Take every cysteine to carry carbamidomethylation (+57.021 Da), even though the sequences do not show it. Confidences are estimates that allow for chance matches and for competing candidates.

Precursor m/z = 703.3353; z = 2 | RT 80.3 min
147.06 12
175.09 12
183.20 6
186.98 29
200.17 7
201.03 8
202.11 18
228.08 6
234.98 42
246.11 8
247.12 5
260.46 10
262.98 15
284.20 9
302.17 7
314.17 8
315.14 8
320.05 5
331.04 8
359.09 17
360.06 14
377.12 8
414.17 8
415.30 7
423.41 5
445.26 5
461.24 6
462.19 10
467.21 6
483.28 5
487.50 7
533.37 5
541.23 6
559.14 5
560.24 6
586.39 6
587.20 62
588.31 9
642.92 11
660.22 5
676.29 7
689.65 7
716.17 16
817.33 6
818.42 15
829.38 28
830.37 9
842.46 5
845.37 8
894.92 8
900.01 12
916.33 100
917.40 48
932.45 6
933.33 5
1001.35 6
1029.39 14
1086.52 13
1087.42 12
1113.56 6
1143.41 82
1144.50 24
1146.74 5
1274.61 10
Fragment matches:
175.09	y1 +R
587.20	y4 +PWE
716.17	y5 +E
829.38	y6 +L
916.33	y7 +S
1029.39	y8 +I
1086.52	y9 +G
1143.41	y10 +G
1274.61	y11 +M
262.98	b2 +MM
320.05	b3 +G
377.12	b4 +G
302.17	b3-H2O
359.09	b4-H2O
559.14	b6-H2O
234.98	a2
462.19	a5
588.31	y4 13C
830.37	y6 13C
917.40	y7 13C
1144.50	y10 13C
Call: MMGGISLEPWER [very high]
Mods: none
Chemical formula: C61H96N16O18S2
Mass error: +2.2 ppm
Share of listed intensity explained: 60%
Bonds covered: 9 of 11
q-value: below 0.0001
Protein: Tetratricopeptide repeat protein (HMPREF0389_01253, D6GT16)
Residues: 150-161
Organism: Filifactor alocis
Order taken from the database: P9-E11

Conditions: The sample was sourced from Filifactor alocis. Cleavage enzyme: trypsin. Which instrument and fragmentation? Orbitrap Fusion and HCD. The fragment scans are low resolution (about ±0.5 m/z).